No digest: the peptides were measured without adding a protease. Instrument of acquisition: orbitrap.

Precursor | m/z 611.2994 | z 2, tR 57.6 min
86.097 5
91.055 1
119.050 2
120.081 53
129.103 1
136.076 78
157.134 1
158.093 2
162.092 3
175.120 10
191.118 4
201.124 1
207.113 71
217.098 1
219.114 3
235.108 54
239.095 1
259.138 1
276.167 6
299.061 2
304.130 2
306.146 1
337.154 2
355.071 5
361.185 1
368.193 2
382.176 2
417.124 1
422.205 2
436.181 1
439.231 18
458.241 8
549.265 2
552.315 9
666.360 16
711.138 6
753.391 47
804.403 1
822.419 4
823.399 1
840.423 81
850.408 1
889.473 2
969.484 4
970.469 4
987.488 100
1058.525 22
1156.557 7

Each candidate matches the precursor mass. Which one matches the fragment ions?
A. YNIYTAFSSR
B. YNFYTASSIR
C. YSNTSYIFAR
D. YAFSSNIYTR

It's D: YAFSSNIYTR. Matched ions (b and y): 2 for A, 2 for B, 2 for C and 11 for D.

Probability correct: 0.99
Peaks accounted for: 86.097 = imm(L/I), 120.081 = imm(F), 136.076 = imm(Y), 158.093 = y1-NH3, 175.120 = y1, 191.118 = int(AF-CO), 207.113 = a2, 217.098 = b2-H2O, 219.114 = int(AF), 235.108 = b2, 259.138 = y2-NH3, 276.167 = y2, 306.146 = int(AFS), 368.193 = y6-H2O²⁺, 382.176 = b3, 422.205 = y3-NH3, 436.181 = int(FSSN), 439.231 = y3, 552.315 = y4, 666.360 = y5, 753.391 = y6, 822.419 = y7-H2O, 823.399 = y7-NH3, 840.423 = y7, 969.484 = y8-H2O, 970.469 = y8-NH3, 987.488 = y8, 1058.525 = y9